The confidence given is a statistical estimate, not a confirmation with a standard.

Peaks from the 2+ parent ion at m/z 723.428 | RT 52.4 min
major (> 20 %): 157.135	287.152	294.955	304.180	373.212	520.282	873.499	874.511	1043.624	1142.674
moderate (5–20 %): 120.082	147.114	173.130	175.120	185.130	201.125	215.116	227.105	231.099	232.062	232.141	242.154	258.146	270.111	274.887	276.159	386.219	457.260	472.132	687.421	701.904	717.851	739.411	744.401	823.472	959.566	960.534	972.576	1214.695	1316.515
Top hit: FRVAVWTVLAAGR
Match confidence: 99%
Modified residues: none | Explained intensity: 37% | Bond coverage: 7 of 12
Marked peaks:
imm F	120.082
y1	175.120
y2-NH3	215.116
y2	232.141
b2-NH3	287.152
b2	304.180
b3-NH3	386.219
b4-NH3	457.260
y7	687.421
y8	873.499
b8	959.566
y9	972.576
y11	1142.674
b11	1214.695

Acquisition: Origin (species): Homo sapiens. The enzyme used for digestion was trypsin. The fragments were produced by HCD.